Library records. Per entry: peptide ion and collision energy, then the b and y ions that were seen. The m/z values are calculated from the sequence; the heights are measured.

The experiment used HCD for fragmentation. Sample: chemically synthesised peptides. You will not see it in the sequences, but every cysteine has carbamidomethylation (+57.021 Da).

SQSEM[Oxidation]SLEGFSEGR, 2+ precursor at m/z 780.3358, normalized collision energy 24
175.119: 5 (y1)
216.098: 81 (b2)
232.140: 25 (y2)
303.130: 19 (b3)
361.183: 15 (y3)
432.173: 13 (b4)
448.215: 64 (y4)
564.753: 9 (y10++)
579.208: 14 (b5)
595.283: 16 (y5)
629.274: 4 (y11++)
652.305: 100 (y6)
666.240: 6 (b6)
672.790: 28 (y12++)
736.820: 5 (y13++)
779.324: 10 (b7)
781.348: 89 (y7)
894.432: 31 (y8)
908.367: 14 (b8)
965.388: 4 (b9)
981.464: 56 (y9)
1112.456: 8 (b10)
1128.499: 43 (y10)
1199.489: 3 (b11)
1257.542: 22 (y11)
1328.531: 3 (b12)
1344.574: 73 (y12)

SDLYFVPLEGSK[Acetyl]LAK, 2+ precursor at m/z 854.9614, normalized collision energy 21
316.150: 9 (b3)
479.214: 9 (b4)
492.790: 2 (y9++)
542.324: 1 (y10++)
626.282: 19 (b5)
645.393: 4 (y6)
725.350: 33 (b6)
753.932: 1 (y13++)
774.436: 2 (y7)
887.520: 1 (y8)
984.572: 100 (y9)
1064.530: 1 (b9)
1083.641: 16 (y10)
1230.709: 11 (y11)
1393.773: 2 (y12)

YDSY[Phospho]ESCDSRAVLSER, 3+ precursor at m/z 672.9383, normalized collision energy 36
175.119: 34 (y1)
279.098: 28 (b2)
304.162: 3 (y2)
391.194: 10 (y3)
415.746: 2 (y7++)
459.262: 100 (y8++)
504.278: 12 (y4)
516.775: 4 (y9++)
596.791: 13 (y10++)
603.346: 8 (y5)
640.307: 55 (y11++)
674.383: 11 (y6)
704.828: 46 (y12++)
826.343: 23 (y13++)
869.859: 68 (y14++)
917.516: 3 (y8)
927.372: 43 (y15++)

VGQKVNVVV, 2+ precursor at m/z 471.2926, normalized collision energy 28
118.086: 17 (y1)
157.097: 3 (b2)
217.155: 12 (y2)
285.156: 2 (b3)
313.685: 4 (b6++)
363.219: 13 (b7++)
412.753: 2 (b8++)
413.251: 3 (b4)
512.319: 3 (b5)
626.362: 24 (b6)
725.430: 100 (b7)
785.488: 1 (y7)
824.499: 12 (b8)
842.509: 4 (y8)